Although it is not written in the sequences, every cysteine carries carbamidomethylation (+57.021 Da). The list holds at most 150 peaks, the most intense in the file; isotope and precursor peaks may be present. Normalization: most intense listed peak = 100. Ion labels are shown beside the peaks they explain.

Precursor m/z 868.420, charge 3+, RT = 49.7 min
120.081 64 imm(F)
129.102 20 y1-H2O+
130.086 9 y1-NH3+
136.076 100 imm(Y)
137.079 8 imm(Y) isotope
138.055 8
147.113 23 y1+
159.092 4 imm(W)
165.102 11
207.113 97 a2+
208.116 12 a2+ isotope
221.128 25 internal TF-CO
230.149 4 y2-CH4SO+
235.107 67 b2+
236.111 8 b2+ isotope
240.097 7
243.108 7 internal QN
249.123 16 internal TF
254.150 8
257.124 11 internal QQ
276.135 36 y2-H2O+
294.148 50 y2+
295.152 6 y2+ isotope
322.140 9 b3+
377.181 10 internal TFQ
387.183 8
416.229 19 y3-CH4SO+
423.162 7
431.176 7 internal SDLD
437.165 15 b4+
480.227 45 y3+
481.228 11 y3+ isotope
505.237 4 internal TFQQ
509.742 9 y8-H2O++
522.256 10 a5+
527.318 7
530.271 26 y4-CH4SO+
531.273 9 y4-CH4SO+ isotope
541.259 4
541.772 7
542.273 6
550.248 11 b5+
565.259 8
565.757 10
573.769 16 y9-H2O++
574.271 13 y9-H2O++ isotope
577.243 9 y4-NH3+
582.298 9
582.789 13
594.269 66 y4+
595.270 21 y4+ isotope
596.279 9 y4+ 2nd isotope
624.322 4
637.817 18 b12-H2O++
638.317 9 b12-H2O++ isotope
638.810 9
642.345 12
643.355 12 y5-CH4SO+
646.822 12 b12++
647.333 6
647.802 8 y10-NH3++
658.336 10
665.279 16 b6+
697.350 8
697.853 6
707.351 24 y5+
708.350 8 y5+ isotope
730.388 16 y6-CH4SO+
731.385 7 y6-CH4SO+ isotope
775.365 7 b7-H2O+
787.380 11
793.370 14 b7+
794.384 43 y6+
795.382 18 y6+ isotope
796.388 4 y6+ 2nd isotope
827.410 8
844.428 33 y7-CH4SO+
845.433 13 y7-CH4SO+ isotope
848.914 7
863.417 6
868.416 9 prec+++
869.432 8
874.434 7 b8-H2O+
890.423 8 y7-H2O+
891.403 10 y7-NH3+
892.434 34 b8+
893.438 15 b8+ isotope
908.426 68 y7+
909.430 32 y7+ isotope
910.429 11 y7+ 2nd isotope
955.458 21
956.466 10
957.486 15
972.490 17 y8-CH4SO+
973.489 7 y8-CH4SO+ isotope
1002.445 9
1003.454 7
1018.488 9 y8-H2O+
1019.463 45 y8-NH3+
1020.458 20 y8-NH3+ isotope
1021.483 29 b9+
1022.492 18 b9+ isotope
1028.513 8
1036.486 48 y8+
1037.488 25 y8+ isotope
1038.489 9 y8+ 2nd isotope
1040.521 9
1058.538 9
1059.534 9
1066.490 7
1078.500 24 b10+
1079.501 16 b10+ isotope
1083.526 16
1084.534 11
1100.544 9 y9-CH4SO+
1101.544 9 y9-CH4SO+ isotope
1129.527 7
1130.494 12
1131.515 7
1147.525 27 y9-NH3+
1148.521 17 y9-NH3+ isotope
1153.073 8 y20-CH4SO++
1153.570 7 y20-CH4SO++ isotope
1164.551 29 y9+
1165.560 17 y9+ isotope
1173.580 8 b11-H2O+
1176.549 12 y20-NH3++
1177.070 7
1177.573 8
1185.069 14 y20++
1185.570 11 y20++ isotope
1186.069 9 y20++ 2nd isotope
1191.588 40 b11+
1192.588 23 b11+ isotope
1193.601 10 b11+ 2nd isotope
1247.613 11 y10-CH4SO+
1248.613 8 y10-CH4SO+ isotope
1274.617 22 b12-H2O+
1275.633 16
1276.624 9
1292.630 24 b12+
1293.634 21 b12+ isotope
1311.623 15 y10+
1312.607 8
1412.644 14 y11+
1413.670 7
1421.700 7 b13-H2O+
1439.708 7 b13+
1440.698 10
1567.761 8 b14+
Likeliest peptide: YASDLDKVEGLTFQQNSLNWM(ox)K
How sure: almost certain, 99%
Modifications: oxidation on M21 | Formula: C115H175N29O38S | Matched intensity: 82% | Bond coverage: 20 of 21 | Protein match: Angiotensinogen (AGT, P01019) | Measured neutral mass: 2602.238 Da | Order not fixed by the main ion series: Y1-A2

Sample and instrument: Taxonomy: Homo sapiens. The peptide ions were fragmented by HCD.